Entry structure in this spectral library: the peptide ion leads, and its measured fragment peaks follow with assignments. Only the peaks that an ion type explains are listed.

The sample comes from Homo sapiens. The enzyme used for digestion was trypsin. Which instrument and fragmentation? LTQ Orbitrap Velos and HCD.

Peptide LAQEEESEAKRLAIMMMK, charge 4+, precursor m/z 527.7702
Peak: 101.071 / 369 [immonium Q]
Peak: 102.055 / 464 [immonium E]
Peak: 104.053 / 349 [immonium M]
Peak: 129.102 / 1000 [y1-H2O]
Peak: 130.086 / 524 [y1-NH3]
Peak: 147.112 / 869 [y1]
Peak: 157.133 / 604 [a2]
Peak: 185.128 / 258 [b2]
Peak: 278.152 / 245 [y2]
Peak: 409.192 / 136 [y3]
Peak: 540.230 / 91 [y4]
Peak: 567.288 / 392 [b15+++]
Peak: 588.330 / 100 [y10-NH3++]
Peak: 636.310 / 131 [b11++]
Peak: 704.874 / 185 [y12++]
Peak: 769.389 / 110 [y13++]
Peak: 833.912 / 79 [y14++]
Peak: 898.434 / 182 [y15++]
Probability: 99%

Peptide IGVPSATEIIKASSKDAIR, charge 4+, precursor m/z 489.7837
Peak: 102.055 / 109 [immonium E]
Peak: 143.117 / 69 [a2]
Peak: 171.112 / 387 [b2]
Peak: 175.118 / 179 [y1]
Peak: 238.118 / 75 [PSA-H2O internal]
Peak: 242.185 / 49 [a3]
Peak: 256.128 / 62 [PSA internal]
Peak: 270.180 / 89 [b3]
Peak: 344.181 / 56 [TEI internal]
Peak: 359.238 / 128 [y3]
Peak: 415.216 / 48 [ATEI internal]
Peak: 422.488 / 62 [y16++++]
Peak: 474.265 / 105 [y4]
Peak: 486.218 / 105 [PSATE internal]
Peak: 562.982 / 84 [y16+++]
Peak: 599.301 / 83 [PSATEI internal]
Peak: 601.365 / 47 [y11++]
Peak: 601.865 / 53 [y11++ isotope]
Peak: 602.359 / 45 [y5]
Peak: 689.389 / 63 [y6]
Peak: 716.406 / 72 [y13++]
Peak: 751.926 / 78 [y14++]
Peak: 776.422 / 225 [y7]
Peak: 795.440 / 1000 [y15++]
Peak: 847.458 / 281 [y8]
Peak: 975.554 / 170 [y9]
Peak: 1088.640 / 84 [y10]
Probability: 99%

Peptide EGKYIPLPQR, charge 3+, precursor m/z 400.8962
Peak: 101.071 / 90 [immonium Q]
Peak: 102.055 / 109 [a1]
Peak: 136.075 / 855 [immonium Y]
Peak: 157.108 / 58 [y1-H2O]
Peak: 158.092 / 94 [y1-NH3]
Peak: 175.119 / 1000 [y1]
Peak: 200.618 / 87 [y3++]
Peak: 286.150 / 94 [y2-NH3]
Peak: 297.155 / 125 [b3-H2O]
Peak: 303.177 / 237 [y2]
Peak: 315.166 / 77 [b3]
Peak: 382.220 / 124 [y3-H2O]
Peak: 383.203 / 249 [y3-NH3]
Peak: 460.217 / 325 [b4-H2O]
Peak: 478.228 / 147 [b4]
Peak: 513.313 / 150 [y4]
Peak: 563.317 / 83 [a5]
Peak: 573.296 / 251 [b5-H2O]
Peak: 591.311 / 353 [b5]
Peak: 610.365 / 352 [y5]
Peak: 660.373 / 69 [a6]
Peak: 670.353 / 119 [b6-H2O]
Peak: 688.365 / 90 [b6]
Probability: 99%

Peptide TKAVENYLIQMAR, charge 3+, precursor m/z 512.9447
Peak: 101.071 / 82 [immonium Q]
Peak: 102.055 / 104 [immonium E]
Peak: 104.053 / 99 [immonium M]
Peak: 112.087 / 40 [immonium R-NH3]
Peak: 136.075 / 1000 [immonium Y]
Peak: 143.117 / 69 [AV-CO internal]
Peak: 158.092 / 72 [y1-NH3]
Peak: 171.112 / 67 [AV internal]
Peak: 175.118 / 393 [y1]
Peak: 214.154 / 53 [IQ-CO internal]
Peak: 229.129 / 68 [y2-NH3]
Peak: 230.150 / 82 [b2]
Peak: 242.149 / 86 [IQ internal]
Peak: 246.155 / 144 [y2]
Peak: 278.113 / 34 [NY internal]
Peak: 301.186 / 27 [b3]
Peak: 360.169 / 64 [y3-NH3]
Peak: 377.195 / 300 [y3]
Peak: 400.255 / 32 [b4]
Peak: 487.243 / 122 [y4-H2O]
Peak: 488.225 / 111 [y4-NH3]
Peak: 505.253 / 745 [y4]
Peak: 529.299 / 29 [b5]
Peak: 618.336 / 946 [y5]
Peak: 626.313 / 76 [b6-NH3]
Peak: 643.338 / 172 [b6]
Peak: 731.420 / 226 [y6]
Peak: 789.379 / 36 [b7-NH3]
Peak: 806.401 / 198 [b7]
Peak: 919.483 / 75 [b8]
Probability: 98%